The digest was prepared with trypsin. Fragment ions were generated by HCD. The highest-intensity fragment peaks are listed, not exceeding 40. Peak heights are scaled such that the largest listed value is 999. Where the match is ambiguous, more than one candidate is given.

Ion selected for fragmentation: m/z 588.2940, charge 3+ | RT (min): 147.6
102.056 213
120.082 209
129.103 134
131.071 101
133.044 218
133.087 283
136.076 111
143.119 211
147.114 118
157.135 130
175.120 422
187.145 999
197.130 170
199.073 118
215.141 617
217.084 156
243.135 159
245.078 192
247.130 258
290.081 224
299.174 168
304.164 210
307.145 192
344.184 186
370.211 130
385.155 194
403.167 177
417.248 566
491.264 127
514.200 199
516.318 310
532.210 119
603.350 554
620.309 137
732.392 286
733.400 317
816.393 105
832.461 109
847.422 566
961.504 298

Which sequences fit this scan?
EIC(cam)ELTGIDQ(deam)SVLER, probability 99%

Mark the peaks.
* 102.056 = a1
* 133.044 = imm. C(cam)
* 175.120 = y1
* 199.073 = int. Q(deam)S-H2O
* 215.141 = a2
* 217.084 = int. Q(deam)S
* 243.135 = b2
* 245.078 = int. DQ(deam)
* 290.081 = int. C(cam)E
* 304.164 = y2
* 344.184 = int. ELT
* 385.155 = b3-H2O
* 403.167 = b3
* 417.248 = y3
* 514.200 = b4-H2O
* 516.318 = y4
* 532.210 = b4
* 603.350 = y5
* 732.392 = y6
* 847.422 = y7

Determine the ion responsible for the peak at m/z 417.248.
Peak at m/z 417.248, assigned y3: the last 3 residues (LER), charge 1+.

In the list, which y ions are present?
y1, y2, y3, y4, y5, y6 and y7.